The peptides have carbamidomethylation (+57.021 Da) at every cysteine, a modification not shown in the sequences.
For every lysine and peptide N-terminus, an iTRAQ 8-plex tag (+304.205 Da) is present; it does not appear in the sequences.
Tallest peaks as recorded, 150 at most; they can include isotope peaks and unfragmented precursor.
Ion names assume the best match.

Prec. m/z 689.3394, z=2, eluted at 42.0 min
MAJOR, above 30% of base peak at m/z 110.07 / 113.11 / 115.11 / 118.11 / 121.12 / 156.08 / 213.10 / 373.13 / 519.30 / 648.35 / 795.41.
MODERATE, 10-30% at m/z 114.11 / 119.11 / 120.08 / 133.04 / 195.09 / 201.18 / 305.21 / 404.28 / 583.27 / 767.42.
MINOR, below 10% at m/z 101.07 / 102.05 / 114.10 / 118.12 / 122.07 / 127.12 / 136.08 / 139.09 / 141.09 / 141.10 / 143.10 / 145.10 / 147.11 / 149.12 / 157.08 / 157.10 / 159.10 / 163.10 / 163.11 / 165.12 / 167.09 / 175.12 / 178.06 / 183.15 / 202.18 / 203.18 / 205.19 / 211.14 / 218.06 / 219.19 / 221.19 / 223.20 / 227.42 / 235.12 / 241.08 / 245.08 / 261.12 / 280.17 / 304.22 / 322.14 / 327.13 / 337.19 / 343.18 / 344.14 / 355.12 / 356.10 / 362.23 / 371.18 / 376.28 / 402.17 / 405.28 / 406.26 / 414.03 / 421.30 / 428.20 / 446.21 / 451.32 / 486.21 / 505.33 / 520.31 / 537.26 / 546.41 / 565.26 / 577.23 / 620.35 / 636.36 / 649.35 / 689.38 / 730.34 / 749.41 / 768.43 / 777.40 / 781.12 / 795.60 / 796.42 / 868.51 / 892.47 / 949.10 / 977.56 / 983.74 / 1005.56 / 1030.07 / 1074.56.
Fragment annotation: {"156.08": "y1 +H", "213.10": "y2 +G", "373.13": "y3 +C", "486.21": "y4 +L", "583.27": "y5 +P", "730.34": "y6 +F", "404.28": "b1 +V", "519.30": "b2 +D", "648.35": "b3 +E", "795.41": "b4 +F", "892.47": "b5 +P", "1005.56": "b6 +L", "195.09": "y2-18", "355.12": "y3-18", "777.40": "b4-18", "376.28": "a1", "620.35": "a3", "767.42": "a4", "977.56": "a6", "183.15": "int PL-28", "211.14": "int PL", "218.06": "int CG", "245.08": "int DE", "371.18": "int PLC", "428.20": "int PLCG", "102.05": "E immonium", "110.07": "H immonium", "133.04": "C(cam) immonium", "305.21": "intact tag", "113.11": "reporter ion", "114.11": "reporter ion", "115.11": "reporter ion", "118.11": "reporter ion", "118.12": "reporter ion", "119.11": "reporter ion", "121.12": "reporter ion", "157.08": "y1 iso1", "405.28": "b1 iso1", "520.31": "b2 iso1", "649.35": "b3 iso1", "796.42": "b4 iso1"}
ID: VDEFPLCGH (confidence 99%)
Theoretical neutral mass: 1376.6701 Da
Error: -4.3 ppm
Matched intensity: 79%
Termini: one end was not made by the enzyme
Order not fixed by the main ion series: none

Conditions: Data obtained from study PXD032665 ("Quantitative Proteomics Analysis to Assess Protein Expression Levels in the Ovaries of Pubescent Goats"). Source species: Capra hircus. The sample: strain: Anhui white goat; material: ovary; itraq mix: prepubertal and pubertal ovaries. Proteins were proteolysed with trypsin. Instrument used: Q Exactive HF.